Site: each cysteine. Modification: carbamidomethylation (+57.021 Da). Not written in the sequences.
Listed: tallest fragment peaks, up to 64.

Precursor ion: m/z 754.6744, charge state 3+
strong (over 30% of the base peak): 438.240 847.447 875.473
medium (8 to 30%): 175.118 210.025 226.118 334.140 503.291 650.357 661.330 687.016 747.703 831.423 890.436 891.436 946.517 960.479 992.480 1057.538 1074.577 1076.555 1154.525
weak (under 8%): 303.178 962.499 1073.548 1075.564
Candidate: [Acetyl]-TDQQNNGAAEDNSPQFSLQR
Probability correct: 0.90
Mods: acetylation on the N-terminus
Precursor error: +3.0 ppm
Matched intensity: 50%
Bonds covered: 7 of 19
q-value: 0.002
Protein match: Protein-export protein SecB (secB, A0A1X1A7B5)
Protein positions: 2-21
Species: Pseudomonas putida
Measured neutral mass: 2261.001 Da
Explained peaks:
m/z 875.473: y7
m/z 438.240: y7++
m/z 650.357: y5
m/z 503.291: y4
m/z 175.118: y1
m/z 226.118: internal PQ
m/z 1076.555: y9
m/z 303.178: y2
m/z 962.499: y8

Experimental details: Species sampled: Pseudomonas putida KT2440. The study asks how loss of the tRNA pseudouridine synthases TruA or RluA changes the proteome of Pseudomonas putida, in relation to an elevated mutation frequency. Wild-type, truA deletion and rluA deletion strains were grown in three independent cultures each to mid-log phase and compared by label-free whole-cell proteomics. Sample details: strain: PaW85 (KT2440 isogenic); material: whole cells; genotype: wild type; medium: M9 glucose + casamino acids; time: mid-log phase. Proteins were cut into peptides with trypsin. Instrument = LTQ Orbitrap XL.